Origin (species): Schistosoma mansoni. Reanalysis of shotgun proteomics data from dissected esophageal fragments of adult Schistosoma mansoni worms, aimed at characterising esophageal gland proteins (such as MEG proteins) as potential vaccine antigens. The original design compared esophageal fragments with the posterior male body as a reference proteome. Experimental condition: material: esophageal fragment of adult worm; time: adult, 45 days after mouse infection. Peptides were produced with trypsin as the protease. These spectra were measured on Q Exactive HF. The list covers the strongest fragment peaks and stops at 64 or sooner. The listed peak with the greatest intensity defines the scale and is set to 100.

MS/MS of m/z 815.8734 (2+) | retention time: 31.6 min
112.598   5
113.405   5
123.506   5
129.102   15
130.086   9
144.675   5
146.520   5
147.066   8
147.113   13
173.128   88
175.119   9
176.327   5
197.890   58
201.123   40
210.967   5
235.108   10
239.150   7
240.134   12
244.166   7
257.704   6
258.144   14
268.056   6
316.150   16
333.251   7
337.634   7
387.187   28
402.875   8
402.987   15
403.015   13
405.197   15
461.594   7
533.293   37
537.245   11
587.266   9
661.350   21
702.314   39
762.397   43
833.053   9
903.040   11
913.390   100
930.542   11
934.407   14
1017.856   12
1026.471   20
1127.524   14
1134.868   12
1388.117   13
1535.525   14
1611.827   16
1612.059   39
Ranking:
- SLDSTTLC[+47.9847]TQKEEK | good
Modifications: trioxidation on C8 | Chemical formula: C64H111N17O30S | Calculated monoisotopic mass: 1629.7403 Da | Intensity explained: 54% | From protein: Putative crp1/csrp1/crip1 (G4VJG3) | Protein positions: 147-160 | Observed mass: 1629.732 Da | Order taken from the database: S1-L2, S4-T5
Peak annotations: 129.102 is y1-H2O; 130.086 is y1-NH3; 147.113 is y1; 173.128 is a2; 201.123 is b2; 258.144 is y2-H2O; 316.150 is b3; 387.187 is y3-H2O; 405.197 is y3; 533.293 is y4; 587.266 is b6-H2O; 661.350 is y5; 762.397 is y6; 913.390 is y7; 1026.471 is y8; 1127.524 is y9